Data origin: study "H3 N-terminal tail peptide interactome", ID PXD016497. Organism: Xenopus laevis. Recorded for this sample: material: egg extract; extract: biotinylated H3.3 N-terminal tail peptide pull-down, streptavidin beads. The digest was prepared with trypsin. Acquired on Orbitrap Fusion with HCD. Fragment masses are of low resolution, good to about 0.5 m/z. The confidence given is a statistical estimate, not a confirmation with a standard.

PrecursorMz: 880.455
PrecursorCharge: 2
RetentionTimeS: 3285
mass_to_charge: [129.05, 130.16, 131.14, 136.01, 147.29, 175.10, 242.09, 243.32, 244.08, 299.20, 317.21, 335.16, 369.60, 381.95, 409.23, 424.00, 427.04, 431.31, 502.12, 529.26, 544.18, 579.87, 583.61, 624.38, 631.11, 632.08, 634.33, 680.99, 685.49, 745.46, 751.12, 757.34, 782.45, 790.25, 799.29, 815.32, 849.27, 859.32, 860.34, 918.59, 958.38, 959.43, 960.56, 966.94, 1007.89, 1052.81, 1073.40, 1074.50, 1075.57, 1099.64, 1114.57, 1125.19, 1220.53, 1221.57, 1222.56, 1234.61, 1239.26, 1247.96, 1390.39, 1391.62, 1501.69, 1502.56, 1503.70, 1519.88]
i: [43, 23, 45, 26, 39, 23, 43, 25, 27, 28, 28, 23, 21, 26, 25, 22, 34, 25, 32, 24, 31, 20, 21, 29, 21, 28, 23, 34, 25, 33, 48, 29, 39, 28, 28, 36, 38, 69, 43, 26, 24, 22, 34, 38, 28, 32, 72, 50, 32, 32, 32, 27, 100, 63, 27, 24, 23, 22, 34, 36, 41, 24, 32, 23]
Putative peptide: IQQGLFDVNNEANGIK, probability 99%
Mods: none
Chemical formula: C76H122N22O26
Matched intensity: 38%
Bonds covered: 13 of 15
Neutral mass: 1758.895 Da
Residues the ladder does not order: I1-Q2, G14-I15
Interpreted peaks: 129.05 = y1-H2O+, 147.29 = y1+, 242.09 = b2+, 299.20 = y3-H2O+, 317.21 = y3+, 409.23 = b4-H2O+, 427.04 = b4+, 431.31 = y4+, 502.12 = y5+, 631.11 = y6+, 745.46 = y7+, 859.32 = y8+, 860.34 = y8+ iso1, 958.38 = y9+, 1073.40 = y10+, 1074.50 = y10+ iso1, 1220.53 = y11+, 1221.57 = y11+ iso1, 1390.39 = y13+